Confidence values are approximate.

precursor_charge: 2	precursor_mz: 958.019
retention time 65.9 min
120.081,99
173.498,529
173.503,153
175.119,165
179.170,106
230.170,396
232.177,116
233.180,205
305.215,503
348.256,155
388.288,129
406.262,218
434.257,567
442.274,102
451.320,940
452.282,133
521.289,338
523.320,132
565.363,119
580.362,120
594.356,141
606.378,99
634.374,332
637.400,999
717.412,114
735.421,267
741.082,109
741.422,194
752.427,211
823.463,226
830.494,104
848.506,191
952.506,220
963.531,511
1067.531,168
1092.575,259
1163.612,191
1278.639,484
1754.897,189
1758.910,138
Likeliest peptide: (tmtpro)-ESLTLDEADWK(tmtpro)
Confidence: near certain
Mods: a TMTpro tag on the N-terminus and a TMTpro tag on K11 | Formula: C73[13C]14H137N15[15N]4O28 | Calculated mass: 1914.0232 Da | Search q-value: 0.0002 | Source protein: Phosphatidylinositol-glycan-specific phospholipase D (Gpld1, Q8R2H5) | Residues: 561-571 | Precursor neutral mass: 1914.023 Da | Stretches of unproven order: none
Matched peaks: y1 +K(tmtpro) = 451.32 | y2 +W = 637.40 | y3 +D = 752.43 | y4 +A = 823.46 | y5 +E = 952.51 | y6 +D = 1067.53 | b1 +(tmtpro)-E = 434.26 | b2 +S = 521.29 | b3 +L = 634.37 | b4 +T = 735.42 | b5 +L = 848.51 | b6 +D = 963.53 | b7 +E = 1092.58 | b8 +A = 1163.61 | b9 +D = 1278.64 | b4-H2O = 717.41 | b5-H2O = 830.49 | a1 = 406.26 | a3 = 606.38 | intact tag = 305.22

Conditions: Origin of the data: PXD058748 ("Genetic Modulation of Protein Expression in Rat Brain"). Organism of origin: Rattus norvegicus. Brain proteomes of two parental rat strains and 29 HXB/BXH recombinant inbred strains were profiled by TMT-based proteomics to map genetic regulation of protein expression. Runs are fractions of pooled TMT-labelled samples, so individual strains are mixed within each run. Sample conditions: material: whole brain. Protease: trypsin. MS/MS on Orbitrap Fusion, fragmentation by HCD.